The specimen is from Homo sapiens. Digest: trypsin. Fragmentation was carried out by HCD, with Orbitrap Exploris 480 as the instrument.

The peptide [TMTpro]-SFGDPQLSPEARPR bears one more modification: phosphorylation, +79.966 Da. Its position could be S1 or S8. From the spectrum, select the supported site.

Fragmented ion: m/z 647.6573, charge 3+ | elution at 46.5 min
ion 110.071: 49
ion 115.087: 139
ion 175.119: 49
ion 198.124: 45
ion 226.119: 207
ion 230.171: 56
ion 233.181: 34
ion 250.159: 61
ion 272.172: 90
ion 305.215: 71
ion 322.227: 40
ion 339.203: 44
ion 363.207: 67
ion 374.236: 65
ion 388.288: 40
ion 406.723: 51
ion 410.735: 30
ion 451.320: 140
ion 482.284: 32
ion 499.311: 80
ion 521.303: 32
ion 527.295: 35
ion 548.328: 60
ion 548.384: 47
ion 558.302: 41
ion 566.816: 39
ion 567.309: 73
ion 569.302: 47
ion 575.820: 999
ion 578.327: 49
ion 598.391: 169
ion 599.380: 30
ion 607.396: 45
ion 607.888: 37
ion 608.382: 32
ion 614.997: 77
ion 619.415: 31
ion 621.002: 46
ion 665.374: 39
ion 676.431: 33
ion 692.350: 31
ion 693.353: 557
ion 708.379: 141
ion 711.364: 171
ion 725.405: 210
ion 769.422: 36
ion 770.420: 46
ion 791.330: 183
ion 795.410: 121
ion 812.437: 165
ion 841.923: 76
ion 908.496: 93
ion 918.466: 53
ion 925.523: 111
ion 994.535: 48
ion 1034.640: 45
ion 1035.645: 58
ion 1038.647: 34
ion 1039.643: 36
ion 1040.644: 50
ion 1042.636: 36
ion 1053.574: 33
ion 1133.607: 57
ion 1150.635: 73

The modified site is S1, giving [TMTpro]-S[Phospho]FGDPQLSPEARPR. The site that agrees with y10(2+) at 575.820, b4 at 791.330 and y7 at 812.437 is S1 and not S8.

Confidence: near certain
Labelled peaks: 175.12: y1, 198.12: int(PQ-CO), 226.12: int(PQ), 250.16: y4(2+), 272.17: y2, 305.22: cleaved tag, 339.20: int(PQL), 363.21: y6(2+), 406.72: y7(2+), 482.28: y4-NH3, 499.31: y4, 521.30: b2-H3PO4, 527.30: y9(2+), 566.82: y10-H2O(2+), 567.31: y10-NH3(2+), 575.82: y10(2+), 578.33: b3-H3PO4, 615.00: precursor-H3PO4(3+), 693.35: b4-H3PO4, 708.38: y6-NH3, 725.41: y6, 791.33: b4, 795.41: y7-NH3, 812.44: y7, 908.50: y8-NH3, 918.47: b6-H3PO4, 925.52: y8, 1053.57: y9, 1133.61: y10-NH3, 1150.64: y10